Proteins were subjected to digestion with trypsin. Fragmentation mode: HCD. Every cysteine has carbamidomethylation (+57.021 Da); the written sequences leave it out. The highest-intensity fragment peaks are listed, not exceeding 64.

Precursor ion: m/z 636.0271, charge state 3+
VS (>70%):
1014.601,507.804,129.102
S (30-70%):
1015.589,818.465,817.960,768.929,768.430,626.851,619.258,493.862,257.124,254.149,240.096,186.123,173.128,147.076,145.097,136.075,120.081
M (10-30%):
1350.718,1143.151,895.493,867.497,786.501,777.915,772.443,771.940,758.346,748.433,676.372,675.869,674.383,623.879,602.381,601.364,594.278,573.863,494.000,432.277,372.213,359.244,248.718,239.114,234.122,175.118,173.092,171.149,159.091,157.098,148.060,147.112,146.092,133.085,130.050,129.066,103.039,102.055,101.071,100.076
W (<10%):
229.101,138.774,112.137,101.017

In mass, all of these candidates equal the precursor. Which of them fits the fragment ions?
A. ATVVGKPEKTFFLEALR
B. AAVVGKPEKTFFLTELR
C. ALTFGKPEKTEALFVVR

A

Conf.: 0.90
Matched peaks: y1+ at 175.118, y3+ at 359.244, y5+ at 601.364, y6+ at 748.433, y7+ at 895.493, y11+ at 1350.718, y11++ at 675.869, y13++ at 768.430, y14++ at 817.960, y15++ at 867.497, b2+ at 173.092, b3-H2O+ at 254.149, a2+ at 145.097, immonium E at 102.055, immonium F at 120.081, y11++ M+1 at 676.372, y13++ M+1 at 768.929, y14++ M+1 at 818.465